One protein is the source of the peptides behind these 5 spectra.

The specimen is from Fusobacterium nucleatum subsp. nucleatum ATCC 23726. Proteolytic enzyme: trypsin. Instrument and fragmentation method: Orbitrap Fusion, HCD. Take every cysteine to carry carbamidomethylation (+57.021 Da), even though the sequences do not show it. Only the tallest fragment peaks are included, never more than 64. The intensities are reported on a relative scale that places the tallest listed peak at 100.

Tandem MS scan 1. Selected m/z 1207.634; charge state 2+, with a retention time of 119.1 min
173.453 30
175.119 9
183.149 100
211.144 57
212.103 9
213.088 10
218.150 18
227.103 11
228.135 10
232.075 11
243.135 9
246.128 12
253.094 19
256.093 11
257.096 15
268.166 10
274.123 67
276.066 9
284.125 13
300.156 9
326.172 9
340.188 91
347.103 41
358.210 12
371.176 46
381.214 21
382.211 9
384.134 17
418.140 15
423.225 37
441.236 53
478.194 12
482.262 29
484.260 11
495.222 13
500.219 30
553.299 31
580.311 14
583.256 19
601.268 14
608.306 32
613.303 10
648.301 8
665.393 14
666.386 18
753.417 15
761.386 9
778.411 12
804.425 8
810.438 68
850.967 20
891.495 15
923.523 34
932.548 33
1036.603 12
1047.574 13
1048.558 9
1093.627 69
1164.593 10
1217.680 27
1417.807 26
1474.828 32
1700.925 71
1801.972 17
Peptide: ICPIETPEGPNIGLIGSLATYAK [99%]
Peak labels: 183.149 int. PI-CO | 340.188 int. PIE | 1700.925 y17 | 1093.627 y11 | 810.438 y8 | 274.123 b2 | 211.144 int. PI | 441.236 int. PIET | 371.176 b3 | 923.523 y9 | 1474.828 y15 | 608.306 int. PEGPNI | 553.299 y5 | 500.219 int. CPIE | 482.262 y4 | 1417.807 y14 | 381.214 y3 | 850.967 y17(2+) | 666.386 y6 | 218.150 y2 | 1801.972 y18 | 753.417 y7 | 495.222 int. PEGPN | 284.125 int. PEG | 246.128 a2 | 1036.603 y10 | 484.260 b4 | 227.103 int. PE | 228.135 int. NI | 613.303 b5 | 382.211 int. GPNI | 243.135 int. IE | 212.103 int. PN

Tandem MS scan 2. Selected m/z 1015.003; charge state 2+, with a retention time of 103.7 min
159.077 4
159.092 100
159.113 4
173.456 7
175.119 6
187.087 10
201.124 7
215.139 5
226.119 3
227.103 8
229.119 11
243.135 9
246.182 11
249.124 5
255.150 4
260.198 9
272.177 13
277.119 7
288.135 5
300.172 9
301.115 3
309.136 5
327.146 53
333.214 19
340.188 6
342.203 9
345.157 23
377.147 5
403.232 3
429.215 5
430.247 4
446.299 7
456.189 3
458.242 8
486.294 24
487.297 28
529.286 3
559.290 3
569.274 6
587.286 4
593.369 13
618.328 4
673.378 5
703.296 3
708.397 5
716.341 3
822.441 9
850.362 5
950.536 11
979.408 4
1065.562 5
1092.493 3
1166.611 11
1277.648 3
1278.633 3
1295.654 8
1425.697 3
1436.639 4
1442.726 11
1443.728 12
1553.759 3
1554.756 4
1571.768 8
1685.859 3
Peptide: GTWLEFETDKNDFLSVK [99%]
Peak labels: 159.092 immonium W | 327.146 b3-H2O | 345.157 b3 | 333.214 y3 | 272.177 int. WL-CO | 593.369 y5 | 1443.728 y12+i | 1166.611 y10 | 950.536 y8 | 1442.726 y12 | 246.182 y2 | 822.441 y7 | 300.172 int. WL | 243.135 int. LE | 1295.654 y11 | 1571.768 y13 | 458.242 b4 | 277.119 int. EF | 446.299 y4 | 201.124 int. LS | 569.274 b5-H2O | 1065.562 y9 | 377.147 int. NDF | 708.397 y6 | 429.215 int. WLE | 215.139 int. LE-CO | 288.135 int. TW | 249.124 int. EF-CO | 587.286 b5 | 1554.756 y13-H2O+i | 159.077 b2 | 430.247 a4 | 1436.639 b12 | 716.341 b6-H2O | 1278.633 y11-NH3 | 1277.648 y11-H2O | 1425.697 y12-NH3 | 1553.759 y13-H2O | 559.290 a5

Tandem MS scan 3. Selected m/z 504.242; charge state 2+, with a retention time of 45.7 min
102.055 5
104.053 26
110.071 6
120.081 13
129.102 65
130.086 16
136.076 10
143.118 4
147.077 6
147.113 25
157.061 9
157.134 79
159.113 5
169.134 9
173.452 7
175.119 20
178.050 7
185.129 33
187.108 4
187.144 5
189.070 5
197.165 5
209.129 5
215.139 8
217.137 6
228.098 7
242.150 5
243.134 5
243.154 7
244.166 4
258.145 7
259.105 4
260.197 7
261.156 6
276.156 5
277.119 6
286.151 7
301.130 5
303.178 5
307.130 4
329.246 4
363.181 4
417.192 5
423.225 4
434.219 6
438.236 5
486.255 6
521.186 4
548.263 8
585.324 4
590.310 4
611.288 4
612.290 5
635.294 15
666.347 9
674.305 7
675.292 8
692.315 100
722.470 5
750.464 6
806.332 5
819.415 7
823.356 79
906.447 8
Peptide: ALMGSNMQR [99%]
Peak labels: 692.315 y6 | 157.134 a2 | 823.356 y7 | 185.129 b2 | 104.053 immonium M | 175.119 y1 | 635.294 y5 | 548.263 y4 | 675.292 y6-NH3 | 674.305 y6-H2O | 286.151 y2-NH3 | 434.219 y3 | 806.332 y7-NH3 | 189.070 int. MG | 417.192 y3-NH3 | 303.178 y2 | 259.105 int. GSN

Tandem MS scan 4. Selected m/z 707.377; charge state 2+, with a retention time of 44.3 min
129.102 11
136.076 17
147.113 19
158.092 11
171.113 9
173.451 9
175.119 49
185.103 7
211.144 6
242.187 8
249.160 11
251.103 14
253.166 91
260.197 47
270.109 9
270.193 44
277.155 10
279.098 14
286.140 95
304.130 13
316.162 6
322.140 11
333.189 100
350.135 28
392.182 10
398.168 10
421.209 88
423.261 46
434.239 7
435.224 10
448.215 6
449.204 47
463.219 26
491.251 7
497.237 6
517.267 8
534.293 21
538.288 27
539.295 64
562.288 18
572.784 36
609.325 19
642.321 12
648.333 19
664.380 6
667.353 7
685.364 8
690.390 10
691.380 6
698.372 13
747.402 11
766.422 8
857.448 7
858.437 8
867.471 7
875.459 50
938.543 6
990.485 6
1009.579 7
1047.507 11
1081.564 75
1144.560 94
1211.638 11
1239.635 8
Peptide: LRPGDQVTVDSAR [99%]
Peak labels: 333.189 y3 | 1144.560 y11 | 253.166 b2-NH3 | 1081.564 b10 | 539.295 b5 | 875.459 y8 | 175.119 y1 | 270.193 b2 | 572.784 y11(2+) | 648.333 y6 | 698.372 parent-H2O(2+) | 642.321 y12-NH3(2+) | 747.402 y7 | 1211.638 a12 | 158.092 y1-NH3 | 1047.507 y10 | 398.168 int. PGDQ | 270.109 int. PGD | 766.422 b7 | 1239.635 b12 | 858.437 y8-NH3 | 857.448 y8-H2O | 434.239 b8(2+) | 867.471 b8 | 667.353 b6 | 497.237 int. PGDQV | 448.215 y4 | 316.162 y3-NH3 | 990.485 y9

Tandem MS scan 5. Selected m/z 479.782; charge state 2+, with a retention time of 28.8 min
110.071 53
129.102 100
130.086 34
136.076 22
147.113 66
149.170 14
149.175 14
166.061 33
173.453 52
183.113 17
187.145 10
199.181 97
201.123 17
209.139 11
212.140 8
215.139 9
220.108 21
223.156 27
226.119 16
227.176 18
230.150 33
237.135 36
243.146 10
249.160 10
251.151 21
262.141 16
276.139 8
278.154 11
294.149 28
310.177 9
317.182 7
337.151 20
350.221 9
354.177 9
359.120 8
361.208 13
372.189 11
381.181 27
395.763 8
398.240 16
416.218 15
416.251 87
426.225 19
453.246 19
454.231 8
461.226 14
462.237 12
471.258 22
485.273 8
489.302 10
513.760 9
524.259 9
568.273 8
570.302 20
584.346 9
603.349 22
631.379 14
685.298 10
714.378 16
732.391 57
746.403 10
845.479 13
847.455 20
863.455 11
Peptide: LIENKVDK [99%]
Peak labels: 129.102 y1-H2O | 199.181 a2 | 147.113 y1 | 732.391 y6 | 130.086 y1-NH3 | 471.258 int. ENKV | 603.349 y5 | 227.176 b2 | 714.378 y6-H2O | 262.141 y2 | 361.208 y3 | 845.479 y7 | 372.189 int. ENK | 489.302 y4 | 354.177 int. ENK-H2O | 485.273 int. IENK

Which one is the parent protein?
DNA-directed RNA polymerase subunit beta (rpoB, Q8RHI6).

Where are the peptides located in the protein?
GTWLEFETDKNDFLSVK (175-191), LIENKVDK (283-290), LRPGDQVTVDSAR (326-338), ICPIETPEGPNIGLIGSLATYAK (516-538), ALMGSNMQR (637-645).

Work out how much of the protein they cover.
70 of 1184 residues; coverage 6%.